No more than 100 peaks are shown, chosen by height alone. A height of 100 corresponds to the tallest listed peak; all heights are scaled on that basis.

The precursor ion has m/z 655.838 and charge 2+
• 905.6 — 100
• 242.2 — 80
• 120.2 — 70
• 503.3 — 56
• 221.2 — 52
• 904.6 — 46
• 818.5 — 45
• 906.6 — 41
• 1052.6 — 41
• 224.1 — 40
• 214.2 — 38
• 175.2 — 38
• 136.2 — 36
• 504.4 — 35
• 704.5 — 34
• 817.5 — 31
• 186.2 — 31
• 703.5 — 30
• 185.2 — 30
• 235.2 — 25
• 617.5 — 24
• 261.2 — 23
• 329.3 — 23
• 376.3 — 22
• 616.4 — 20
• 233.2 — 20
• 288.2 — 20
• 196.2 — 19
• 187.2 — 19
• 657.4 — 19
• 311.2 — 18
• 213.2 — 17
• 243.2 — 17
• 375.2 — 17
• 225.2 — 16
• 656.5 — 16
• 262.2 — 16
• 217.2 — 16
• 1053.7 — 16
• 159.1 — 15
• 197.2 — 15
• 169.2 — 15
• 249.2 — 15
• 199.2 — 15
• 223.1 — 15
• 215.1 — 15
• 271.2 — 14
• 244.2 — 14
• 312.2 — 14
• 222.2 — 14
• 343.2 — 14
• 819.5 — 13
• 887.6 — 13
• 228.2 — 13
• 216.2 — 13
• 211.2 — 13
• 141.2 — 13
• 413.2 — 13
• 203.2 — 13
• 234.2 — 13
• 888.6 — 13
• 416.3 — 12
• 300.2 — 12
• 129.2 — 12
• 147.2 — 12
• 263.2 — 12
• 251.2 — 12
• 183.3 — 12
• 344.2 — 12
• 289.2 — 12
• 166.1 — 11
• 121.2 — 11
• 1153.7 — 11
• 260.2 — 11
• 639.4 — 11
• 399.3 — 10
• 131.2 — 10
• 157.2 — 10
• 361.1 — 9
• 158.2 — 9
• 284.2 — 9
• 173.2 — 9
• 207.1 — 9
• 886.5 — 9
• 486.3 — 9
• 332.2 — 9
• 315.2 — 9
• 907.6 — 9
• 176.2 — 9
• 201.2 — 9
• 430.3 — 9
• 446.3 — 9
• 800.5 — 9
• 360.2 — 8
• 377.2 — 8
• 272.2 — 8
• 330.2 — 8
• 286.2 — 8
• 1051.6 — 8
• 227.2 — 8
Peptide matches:
* GTTFSNSISQLR (99%)
Modified residues: none | Chemical formula: C55H91N17O20 | Theoretical neutral mass: 1309.6626 Da | Cleavages seen: 10 of 11 | Organism: Apis mellifera | Measured neutral mass: 1309.661 Da | Residues the ladder does not order: G1-T2
What each peak is:
- y1, 175.2
- y2, 288.2
- y3, 416.3
- y4, 503.3
- y5, 616.4
- y6, 703.5
- y7, 817.5
- y8, 904.6
- y9, 1051.6
- b2, 159.1
- b3, 260.2
- y1-H2O, 157.2
- y2-NH3, 271.2
- y3-NH3, 399.3
- y4-NH3, 486.3
- y7-NH3, 800.5
- y8-H2O, 886.5
- b2-H2O, 141.2
- b3-H2O, 242.2
- a2, 131.2
- F immonium, 120.2

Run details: Taxon: Apis mellifera. Protein digestion was performed with trypsin. The mass spectrometer used was Orbitrap Exploris 240, with HCD as the fragmentation method. MS2 resolution: low (0.5 m/z tolerance).